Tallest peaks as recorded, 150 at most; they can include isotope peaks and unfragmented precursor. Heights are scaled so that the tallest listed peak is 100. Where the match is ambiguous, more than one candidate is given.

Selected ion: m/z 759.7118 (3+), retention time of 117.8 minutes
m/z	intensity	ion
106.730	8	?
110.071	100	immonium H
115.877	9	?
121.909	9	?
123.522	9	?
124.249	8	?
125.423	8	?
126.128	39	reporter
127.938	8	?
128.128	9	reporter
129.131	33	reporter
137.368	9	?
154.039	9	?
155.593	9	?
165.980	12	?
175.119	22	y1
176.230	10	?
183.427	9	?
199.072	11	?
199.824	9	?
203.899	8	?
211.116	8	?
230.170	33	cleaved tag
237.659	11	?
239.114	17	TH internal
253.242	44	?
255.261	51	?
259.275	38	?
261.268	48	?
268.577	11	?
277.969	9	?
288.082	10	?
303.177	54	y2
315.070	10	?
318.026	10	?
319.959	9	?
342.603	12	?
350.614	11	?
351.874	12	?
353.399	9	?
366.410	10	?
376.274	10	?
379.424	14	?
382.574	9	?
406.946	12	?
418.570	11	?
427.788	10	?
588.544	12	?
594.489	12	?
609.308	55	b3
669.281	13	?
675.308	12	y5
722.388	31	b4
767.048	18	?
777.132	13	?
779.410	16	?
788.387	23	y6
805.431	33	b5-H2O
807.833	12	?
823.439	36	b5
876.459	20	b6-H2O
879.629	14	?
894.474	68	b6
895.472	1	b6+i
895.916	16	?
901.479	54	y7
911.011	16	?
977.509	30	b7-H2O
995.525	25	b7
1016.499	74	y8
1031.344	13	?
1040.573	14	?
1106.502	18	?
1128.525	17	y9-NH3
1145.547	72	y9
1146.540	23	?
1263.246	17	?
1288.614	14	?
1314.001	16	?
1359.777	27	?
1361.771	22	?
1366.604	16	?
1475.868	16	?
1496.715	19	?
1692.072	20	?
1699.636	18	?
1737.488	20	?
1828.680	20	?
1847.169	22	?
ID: (tmt)-YDTLTATHEDLLEQDQR (99%)
Molecular formula: C94[13C]4H154N25[15N]O36; Precursor error: +0.5 ppm; Backbone bonds with an ion: 12 of 16; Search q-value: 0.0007; Order taken from the database: Y1-T3, E13-D15

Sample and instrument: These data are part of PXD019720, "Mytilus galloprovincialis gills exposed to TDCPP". Organism: Mytilus galloprovincialis. Experimental condition: run type: fraction series; material: gills; mixed conditions: control, solvent control (acetone) and TDCPP 10 µg/L at 7 and 28 days; extract: high pH reversed-phase peptide fraction; fraction: fraction 1. Protease for the digest: trypsin. The mass spectrometer was LTQ Orbitrap Elite.